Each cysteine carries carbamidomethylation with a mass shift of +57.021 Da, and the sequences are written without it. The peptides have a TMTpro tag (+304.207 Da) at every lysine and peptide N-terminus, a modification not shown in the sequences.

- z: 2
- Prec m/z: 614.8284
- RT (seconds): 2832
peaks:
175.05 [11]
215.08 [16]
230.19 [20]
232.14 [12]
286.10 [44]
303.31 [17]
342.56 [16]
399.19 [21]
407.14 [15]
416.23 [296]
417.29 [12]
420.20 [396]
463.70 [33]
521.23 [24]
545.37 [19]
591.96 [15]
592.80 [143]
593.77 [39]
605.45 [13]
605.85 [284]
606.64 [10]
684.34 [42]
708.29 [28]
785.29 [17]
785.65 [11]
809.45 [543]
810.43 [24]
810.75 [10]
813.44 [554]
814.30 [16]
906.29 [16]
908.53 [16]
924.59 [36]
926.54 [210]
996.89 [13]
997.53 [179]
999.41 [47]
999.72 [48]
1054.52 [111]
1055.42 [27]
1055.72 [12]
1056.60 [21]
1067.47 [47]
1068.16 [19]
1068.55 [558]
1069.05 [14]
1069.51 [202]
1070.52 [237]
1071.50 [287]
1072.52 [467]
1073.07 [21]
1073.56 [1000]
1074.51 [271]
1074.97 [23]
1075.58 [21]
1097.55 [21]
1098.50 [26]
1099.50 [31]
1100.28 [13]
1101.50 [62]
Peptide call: DTYEIAGR
How sure: 99%
Modifications: only the fixed ones
Formula: C47[13C]7H86N12[15N]2O18
Error: +0.2 ppm
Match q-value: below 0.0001
Organism: Streptomyces formicae
Matched peaks: 232.14 y2; 286.10 y3-NH3; 399.19 y4-NH3; 416.23 y4; 417.29 y4 M+1; 420.20 b1; 521.23 b2; 605.85 p-H2O^2; 684.34 b3; 708.29 y6; 809.45 y7; 810.43 y7 M+1; 813.44 b4; 814.30 b4 M+1; 926.54 b5; 997.53 b6; 1054.52 b7; 1055.42 b7 M+1

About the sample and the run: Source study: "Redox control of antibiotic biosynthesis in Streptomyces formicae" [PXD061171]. The sample was prepared from Streptomyces formicae. The peptides come from proteins digested with trypsin. Recorded with CID fragmentation (instrument: Orbitrap Eclipse). Fragment tolerance: 0.5 m/z.